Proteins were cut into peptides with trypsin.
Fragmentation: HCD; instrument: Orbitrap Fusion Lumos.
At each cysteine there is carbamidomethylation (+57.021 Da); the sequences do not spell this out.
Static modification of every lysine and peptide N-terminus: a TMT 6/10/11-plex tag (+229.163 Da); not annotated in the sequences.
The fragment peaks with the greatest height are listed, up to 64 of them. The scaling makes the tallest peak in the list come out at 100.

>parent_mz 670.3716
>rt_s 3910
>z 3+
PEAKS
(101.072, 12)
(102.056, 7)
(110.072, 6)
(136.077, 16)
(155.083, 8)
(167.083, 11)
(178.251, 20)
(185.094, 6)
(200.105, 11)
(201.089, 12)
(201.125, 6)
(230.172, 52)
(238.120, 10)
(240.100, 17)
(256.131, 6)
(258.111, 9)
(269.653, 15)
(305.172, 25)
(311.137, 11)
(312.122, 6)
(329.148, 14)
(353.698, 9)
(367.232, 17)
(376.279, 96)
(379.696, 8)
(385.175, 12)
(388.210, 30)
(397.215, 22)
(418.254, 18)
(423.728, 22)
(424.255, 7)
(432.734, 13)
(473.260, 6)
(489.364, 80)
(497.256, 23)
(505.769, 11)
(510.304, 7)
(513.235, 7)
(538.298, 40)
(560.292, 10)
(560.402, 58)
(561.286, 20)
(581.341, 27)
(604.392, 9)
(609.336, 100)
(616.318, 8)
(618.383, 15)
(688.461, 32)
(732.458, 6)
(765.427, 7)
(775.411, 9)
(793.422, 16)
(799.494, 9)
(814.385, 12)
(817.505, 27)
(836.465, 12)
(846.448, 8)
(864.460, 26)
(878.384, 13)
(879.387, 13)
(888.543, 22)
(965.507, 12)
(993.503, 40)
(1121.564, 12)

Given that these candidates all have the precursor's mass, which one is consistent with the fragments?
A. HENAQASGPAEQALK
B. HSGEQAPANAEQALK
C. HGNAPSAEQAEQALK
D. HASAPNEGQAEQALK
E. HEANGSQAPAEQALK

HGNAPSAEQAEQALK (C).

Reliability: very strong
Peak assignments:
| m/z | ion |
|---|---|
| 101.072 | imm. Q |
| 102.056 | imm. E |
| 110.072 | imm. H |
| 167.083 | internal PS-18 |
| 185.094 | internal PS |
| 200.105 | internal QA |
| 201.089 | internal AE |
| 230.172 | whole tag |
| 238.120 | internal APS-18 |
| 240.100 | internal EQ-18 |
| 256.131 | internal APS |
| 258.111 | internal EQ |
| 269.653 | b3(2+) |
| 305.172 | b4(2+) |
| 311.137 | internal AEQ-18 |
| 329.148 | internal AEQ |
| 353.698 | b5(2+) |
| 367.232 | b1 |
| 376.279 | y1 |
| 385.175 | internal PSAE |
| 388.210 | b6-18(2+) |
| 397.215 | b6(2+) |
| 423.728 | b7-18(2+) |
| 424.255 | b2 |
| 432.734 | b7(2+) |
| 489.364 | y2 |
| 497.256 | b8(2+) |
| 510.304 | a3 |
| 513.235 | internal PSAEQ |
| 538.298 | b3 |
| 560.402 | y3 |
| 561.286 | b9(2+) |
| 581.341 | a4 |
| 609.336 | b4 |
| 688.461 | y4 |
| 765.427 | a6 |
| 775.411 | b6-18 |
| 793.422 | b6 |
| 799.494 | y5-18 |
| 817.505 | y5 |
| 836.465 | a7 |
| 846.448 | b7-18 |
| 864.460 | b7 |
| 888.543 | y6 |
| 965.507 | a8 |
| 993.503 | b8 |
| 1121.564 | b9 |